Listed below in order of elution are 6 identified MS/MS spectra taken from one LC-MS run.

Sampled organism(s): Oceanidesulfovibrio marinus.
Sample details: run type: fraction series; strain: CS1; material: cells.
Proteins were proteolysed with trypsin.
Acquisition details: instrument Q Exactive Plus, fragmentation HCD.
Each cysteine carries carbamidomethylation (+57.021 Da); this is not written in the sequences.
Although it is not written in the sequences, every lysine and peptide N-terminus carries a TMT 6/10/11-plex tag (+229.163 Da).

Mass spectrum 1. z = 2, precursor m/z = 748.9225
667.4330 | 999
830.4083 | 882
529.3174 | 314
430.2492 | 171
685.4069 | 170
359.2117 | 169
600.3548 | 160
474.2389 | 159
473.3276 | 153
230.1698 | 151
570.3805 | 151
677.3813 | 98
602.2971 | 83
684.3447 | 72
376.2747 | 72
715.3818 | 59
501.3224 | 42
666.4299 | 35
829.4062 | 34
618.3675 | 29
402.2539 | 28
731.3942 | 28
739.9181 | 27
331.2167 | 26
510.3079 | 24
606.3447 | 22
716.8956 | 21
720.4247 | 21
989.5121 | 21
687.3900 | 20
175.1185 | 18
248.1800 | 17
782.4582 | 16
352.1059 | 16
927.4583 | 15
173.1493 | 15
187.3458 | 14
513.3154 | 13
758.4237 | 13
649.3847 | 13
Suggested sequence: EDQIDPPPK
Confidence: firm, 99%
PTMs: only the fixed ones; Neutral mass: 1495.830 Da; Residues the ladder does not order: none
Interpreted peaks:
  376.27 y1
  473.33 y2
  570.38 y3
  667.43 y4
  782.46 y5
  359.21 b1
  474.24 b2
  602.30 b3
  715.38 b4
  830.41 b5
  927.46 b6
  331.22 a1
  687.39 a4
  739.92 parent-H2O 2+
  230.17 cleaved tag

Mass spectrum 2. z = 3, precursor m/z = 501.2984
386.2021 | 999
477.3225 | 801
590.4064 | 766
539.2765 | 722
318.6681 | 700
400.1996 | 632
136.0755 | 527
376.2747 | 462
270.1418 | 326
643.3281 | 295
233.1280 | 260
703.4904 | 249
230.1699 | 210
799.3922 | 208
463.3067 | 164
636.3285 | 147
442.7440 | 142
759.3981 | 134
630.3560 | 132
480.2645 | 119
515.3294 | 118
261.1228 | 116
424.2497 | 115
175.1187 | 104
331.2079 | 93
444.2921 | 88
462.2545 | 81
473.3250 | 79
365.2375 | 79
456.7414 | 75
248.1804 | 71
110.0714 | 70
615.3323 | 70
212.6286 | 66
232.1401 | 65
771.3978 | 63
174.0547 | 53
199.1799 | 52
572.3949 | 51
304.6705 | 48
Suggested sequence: GHDPYILTK
Confidence: firm, 99%
PTMs: only the fixed ones; Neutral mass: 1500.873 Da; Residues the ladder does not order: G1-H2
Interpreted peaks:
  376.27 y1
  477.32 y2
  590.41 y3
  703.49 y4
  424.25 b2
  212.63 b2 2+
  539.28 b3
  270.14 b3 2+
  636.33 b4
  318.67 b4 2+
  799.39 b5
  400.20 b5 2+
  456.74 b6 2+
  572.39 y3-H2O
  771.40 a5
  233.13 PY-CO internal
  261.12 PY internal
  110.07 H immonium
  136.08 Y immonium
  230.17 cleaved tag
Looks chimeric with: YSYVEDAIVGR (3+), giving y1 175.12, y2 232.14, y3 331.21, y4 444.29, b2 480.26, y5 515.33, y6 630.36, b3 643.33, y7 759.40

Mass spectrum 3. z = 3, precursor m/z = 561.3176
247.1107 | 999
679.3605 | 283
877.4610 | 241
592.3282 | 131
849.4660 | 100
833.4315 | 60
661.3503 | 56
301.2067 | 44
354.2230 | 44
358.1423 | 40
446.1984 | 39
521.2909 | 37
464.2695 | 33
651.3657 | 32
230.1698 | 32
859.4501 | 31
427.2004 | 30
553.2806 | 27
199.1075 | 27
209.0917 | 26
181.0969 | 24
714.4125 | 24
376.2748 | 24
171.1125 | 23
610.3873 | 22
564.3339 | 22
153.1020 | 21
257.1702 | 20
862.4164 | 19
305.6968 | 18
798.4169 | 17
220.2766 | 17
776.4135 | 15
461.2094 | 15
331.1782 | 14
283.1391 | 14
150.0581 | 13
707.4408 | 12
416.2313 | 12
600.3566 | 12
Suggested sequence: ALADM(ox)DLPPHK
Confidence: good, 90%
PTMs: oxidation on M5; Neutral mass: 1680.931 Da; Residues the ladder does not order: L2-D4, M5-D6
Interpreted peaks:
  376.27 y1
  257.17 y2 2+
  610.39 y3
  305.70 y3 2+
  707.44 y4
  354.22 y4 2+
  301.21 b1
  600.36 b4
  862.42 b6
  798.42 b6-CH4SO
  230.17 cleaved tag

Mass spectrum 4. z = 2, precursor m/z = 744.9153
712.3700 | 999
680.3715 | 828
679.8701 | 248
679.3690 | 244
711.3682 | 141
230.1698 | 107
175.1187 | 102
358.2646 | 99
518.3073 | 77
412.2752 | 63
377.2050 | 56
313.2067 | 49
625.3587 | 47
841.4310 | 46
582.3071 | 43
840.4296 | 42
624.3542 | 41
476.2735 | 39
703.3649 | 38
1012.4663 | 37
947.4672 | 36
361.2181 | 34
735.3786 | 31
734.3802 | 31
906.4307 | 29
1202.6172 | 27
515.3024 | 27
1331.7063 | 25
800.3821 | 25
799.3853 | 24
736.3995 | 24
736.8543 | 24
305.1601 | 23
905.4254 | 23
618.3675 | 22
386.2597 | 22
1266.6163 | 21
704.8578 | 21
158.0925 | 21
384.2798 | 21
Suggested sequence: GVEAASAALESVR
Confidence: good, 90%
PTMs: only the fixed ones; Neutral mass: 1487.816 Da; Residues the ladder does not order: G1-V2, A4-E10, S11-V12
Interpreted peaks:
  175.12 y1
  361.22 y3
  386.26 b2
  515.30 b3
  158.09 y1-NH3
  358.26 a2
  736.40 parent-NH3 2+
  230.17 cleaved tag

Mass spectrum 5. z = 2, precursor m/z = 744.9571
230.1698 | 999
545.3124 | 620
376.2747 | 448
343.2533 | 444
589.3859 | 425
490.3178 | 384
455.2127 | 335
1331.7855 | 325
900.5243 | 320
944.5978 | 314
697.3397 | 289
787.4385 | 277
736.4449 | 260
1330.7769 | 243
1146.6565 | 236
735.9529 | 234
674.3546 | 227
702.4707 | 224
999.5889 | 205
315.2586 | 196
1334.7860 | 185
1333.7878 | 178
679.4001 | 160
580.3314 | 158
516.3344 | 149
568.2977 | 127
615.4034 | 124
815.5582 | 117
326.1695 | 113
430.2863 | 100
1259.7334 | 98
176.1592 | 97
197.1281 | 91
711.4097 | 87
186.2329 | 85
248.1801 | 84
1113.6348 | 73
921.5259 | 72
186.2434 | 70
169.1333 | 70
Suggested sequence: LSDELIVNK
Confidence: firm, 99%
PTMs: only the fixed ones; Neutral mass: 1487.900 Da; Residues the ladder does not order: none
Interpreted peaks:
  376.27 y1
  490.32 y2
  589.39 y3
  702.47 y4
  815.56 y5
  944.60 y6
  1146.66 y8
  343.25 b1
  430.29 b2
  545.31 b3
  674.35 b4
  787.44 b5
  900.52 b6
  999.59 b7
  1113.63 b8
  315.26 a1
  735.95 parent-H2O 2+
  736.44 parent-NH3 2+
  230.17 cleaved tag

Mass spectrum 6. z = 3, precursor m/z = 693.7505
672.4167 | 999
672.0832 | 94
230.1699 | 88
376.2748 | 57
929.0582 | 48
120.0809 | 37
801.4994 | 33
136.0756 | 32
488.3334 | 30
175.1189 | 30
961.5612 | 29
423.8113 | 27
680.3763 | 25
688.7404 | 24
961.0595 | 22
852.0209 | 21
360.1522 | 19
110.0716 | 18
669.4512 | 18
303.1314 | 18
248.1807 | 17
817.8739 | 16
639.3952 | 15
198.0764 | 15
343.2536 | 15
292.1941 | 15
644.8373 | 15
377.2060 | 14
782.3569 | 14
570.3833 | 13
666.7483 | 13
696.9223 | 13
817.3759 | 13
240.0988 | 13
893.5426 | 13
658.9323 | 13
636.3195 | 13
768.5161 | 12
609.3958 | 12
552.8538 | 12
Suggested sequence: M(ox)TGVEVLEEIKK
Confidence: good, 90%
PTMs: oxidation on M1; Neutral mass: 2078.230 Da; Residues the ladder does not order: G3-E5, I10-K11
Interpreted peaks:
  376.27 y1
  423.81 y3 2+
  488.33 y4 2+
  552.85 y5 2+
  609.40 y6 2+
  658.93 y7 2+
  801.50 y10 2+
  852.02 y11 2+
  377.21 b1
  672.42 parent-CH4SO 3+
  230.17 cleaved tag